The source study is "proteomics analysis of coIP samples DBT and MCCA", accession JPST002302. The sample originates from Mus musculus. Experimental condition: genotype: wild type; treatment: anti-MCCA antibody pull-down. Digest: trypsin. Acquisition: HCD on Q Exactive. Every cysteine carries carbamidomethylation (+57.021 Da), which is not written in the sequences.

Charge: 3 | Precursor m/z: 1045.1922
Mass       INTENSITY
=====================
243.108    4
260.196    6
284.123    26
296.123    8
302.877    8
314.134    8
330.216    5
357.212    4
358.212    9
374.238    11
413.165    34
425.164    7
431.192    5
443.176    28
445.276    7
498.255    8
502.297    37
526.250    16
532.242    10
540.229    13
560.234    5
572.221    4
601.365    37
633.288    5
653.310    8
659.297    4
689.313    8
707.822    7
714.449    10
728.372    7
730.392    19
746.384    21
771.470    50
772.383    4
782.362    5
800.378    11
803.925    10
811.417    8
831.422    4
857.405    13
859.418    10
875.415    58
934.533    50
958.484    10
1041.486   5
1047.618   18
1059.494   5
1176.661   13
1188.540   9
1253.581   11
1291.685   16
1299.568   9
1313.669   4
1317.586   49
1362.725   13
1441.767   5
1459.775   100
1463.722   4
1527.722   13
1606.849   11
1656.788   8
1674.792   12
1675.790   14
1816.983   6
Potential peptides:
1) [Acetyl]-KM[Oxidation]DVTIEPSEEPLFPADELYGIVGANLK | fairly confident
Mods: acetylation on the N-terminus and oxidation on M2; Chemical formula: C141H221N31O47S; Precursor error: -0.9 ppm; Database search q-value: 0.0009; From protein: Methylcrotonoyl-CoA carboxylase beta chain, mitochondrial (Mccc2, Q3ULD5); Residues: 299-326; Taxon: Mus musculus; Order taken from the database: K1-V4, I6-E7, P8-S9, L27-K28
Matched peaks: [(243.108, "GAN internal"), (260.196, "y2"), (284.123, "PAD internal"), (296.123, "EPS-18 internal"), (314.134, "EPS internal"), (357.212, "y3-17"), (358.212, "PLF internal"), (374.238, "y3"), (413.165, "PADE internal"), (431.192, "FPAD internal"), (443.176, "EPSE internal"), (445.276, "y4"), (502.297, "y5"), (526.250, "PADEL internal"), (532.242, "b4"), (540.229, "PSEEP internal"), (601.365, "y6"), (633.288, "b5"), (653.310, "PSEEPL internal"), (659.297, "b11^2"), (689.313, "PADELY internal"), (707.822, "b12^2"), (714.449, "y7"), (730.392, "y14^2"), (771.470, "y8"), (803.925, "y15^2"), (811.417, "b7-64"), (857.405, "b7-18"), (875.415, "b7"), (934.533, "y9"), (1041.486, "b9-18"), (1047.618, "y10"), (1059.494, "b9"), (1176.661, "y11"), (1188.540, "b10"), (1253.581, "b11-64"), (1291.685, "y12"), (1299.568, "b11-18"), (1317.586, "b11"), (1362.725, "y13"), (1441.767, "y14-18"), (1459.775, "y14"), (1463.722, "b13-64"), (1527.722, "b13"), (1606.849, "y15"), (1656.788, "b14-18"), (1674.792, "b14"), (1675.790, "b14+i"), (1816.983, "y17")]